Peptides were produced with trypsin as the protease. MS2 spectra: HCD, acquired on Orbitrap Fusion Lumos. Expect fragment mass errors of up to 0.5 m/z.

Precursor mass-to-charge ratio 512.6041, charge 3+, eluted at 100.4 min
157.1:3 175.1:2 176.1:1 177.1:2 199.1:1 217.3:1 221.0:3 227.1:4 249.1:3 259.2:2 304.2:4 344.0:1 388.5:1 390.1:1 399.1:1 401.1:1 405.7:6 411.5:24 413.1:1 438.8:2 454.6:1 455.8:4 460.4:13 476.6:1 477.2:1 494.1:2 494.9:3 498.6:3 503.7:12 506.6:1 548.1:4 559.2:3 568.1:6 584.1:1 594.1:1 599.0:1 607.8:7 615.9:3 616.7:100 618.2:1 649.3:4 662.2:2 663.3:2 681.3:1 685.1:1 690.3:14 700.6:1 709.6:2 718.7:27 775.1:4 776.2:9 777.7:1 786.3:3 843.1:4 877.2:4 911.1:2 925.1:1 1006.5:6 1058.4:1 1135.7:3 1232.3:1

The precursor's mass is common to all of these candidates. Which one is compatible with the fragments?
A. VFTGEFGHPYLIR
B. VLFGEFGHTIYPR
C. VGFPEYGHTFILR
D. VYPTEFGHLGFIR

(C)
How many b and y ions match? 7 for A, 9 for B, 18 for C and 3 for D.

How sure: 99%
Annotation: b3 (304.2) | y10^3 (411.5) | y11^3 (460.4) | y8^2 (503.7) | y4 (548.1) | y10-H2O^2 (607.8) | b11-H2O^2 (615.9) | y10^2 (616.7) | y5 (649.3) | y11^2 (690.3) | y12^2 (718.7) | y6 (786.3) | y8 (1006.5)